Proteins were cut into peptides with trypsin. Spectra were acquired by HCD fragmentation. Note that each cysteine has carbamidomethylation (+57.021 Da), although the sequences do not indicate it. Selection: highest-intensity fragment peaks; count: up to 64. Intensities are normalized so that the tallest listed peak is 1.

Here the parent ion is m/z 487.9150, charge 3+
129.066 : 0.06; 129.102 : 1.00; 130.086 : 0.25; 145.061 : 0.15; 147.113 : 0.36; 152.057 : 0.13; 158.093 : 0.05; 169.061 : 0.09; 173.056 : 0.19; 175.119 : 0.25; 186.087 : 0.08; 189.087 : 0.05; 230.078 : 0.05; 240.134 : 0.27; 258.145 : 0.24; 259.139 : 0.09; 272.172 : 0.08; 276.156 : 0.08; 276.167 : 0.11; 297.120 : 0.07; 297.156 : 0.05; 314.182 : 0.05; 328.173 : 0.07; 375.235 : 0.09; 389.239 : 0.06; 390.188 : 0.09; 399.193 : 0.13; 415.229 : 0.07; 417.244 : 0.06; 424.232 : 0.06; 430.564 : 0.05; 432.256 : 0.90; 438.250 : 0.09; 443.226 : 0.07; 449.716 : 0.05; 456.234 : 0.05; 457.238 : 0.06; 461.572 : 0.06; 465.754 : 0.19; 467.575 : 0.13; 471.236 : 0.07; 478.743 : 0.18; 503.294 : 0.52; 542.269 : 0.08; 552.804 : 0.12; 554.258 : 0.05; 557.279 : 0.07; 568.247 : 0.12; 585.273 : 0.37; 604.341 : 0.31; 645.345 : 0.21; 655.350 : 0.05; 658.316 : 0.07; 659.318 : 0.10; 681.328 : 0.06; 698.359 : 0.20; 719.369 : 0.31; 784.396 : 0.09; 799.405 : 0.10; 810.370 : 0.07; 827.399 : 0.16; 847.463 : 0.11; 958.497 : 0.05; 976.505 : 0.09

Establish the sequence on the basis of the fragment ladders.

The precursor's neutral mass is 1460.723 Da, given m/z 487.9150 and charge 3+.

y series, C-terminal residue first, counted from water plus a proton (19.018):
y1 175.119: +156.101 = R
y2 276.167: +101.048 = T
y3 375.235: +99.068 = V
y4 432.256: +57.021 = G
y5 503.294: +71.038 = A
y6 604.341: +101.047 = T
y7 719.369: +115.028 = D
y8 847.463: +128.094 = K
y9 976.505: +129.042 = E
Taking the last y ion from MH+ leaves 485.23 = an unresolved gap

Reading from the N-terminal end, the b series starts at a proton (1.007):
b 173.056: +172.049 = tentatively D + G, order unknown
b 230.078: +57.022 = G

Given the precursor mass, the b ion at 230.078 and the y ion at 976.505 break bonds that are 256.15 apart: tentatively K + Q, order unknown

Putting the steps together: [172.049 Da]G[256.15 Da]EKDTAGVTR. This is not a full sequence.

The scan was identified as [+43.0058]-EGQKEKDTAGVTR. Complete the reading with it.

172.049: [+43.0058]-E, 172.048 by calculation
256.15: QK, 256.154 by calculation
The whole peptide comes to 1460.722 Da, against 1460.723 measured.

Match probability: 99%
Peak identities: 129.07 int(AG) | 145.06 a(1) | 158.09 y(1)-NH3 | 173.06 b(1) | 175.12 y(1) | 186.09 int(GQ) | 230.08 b(2) | 240.13 int(KE-H2O) | 258.15 int(KE) | 259.14 y(2)-NH3 | 276.17 y(2) | 314.18 int(GQK) | 375.24 y(3) | 415.23 y(4)-NH3 | 424.23 y(8)²⁺ | 430.56 y(12)³⁺ | 432.26 y(4) | 443.23 int(GQKE) | 503.29 y(5) | 552.80 y(10)²⁺ | 585.27 b(11)-NH3²⁺ | 604.34 y(6) | 645.35 y(12)²⁺ | 719.37 y(7) | 847.46 y(8) | 958.50 y(9)-H2O | 976.51 y(9)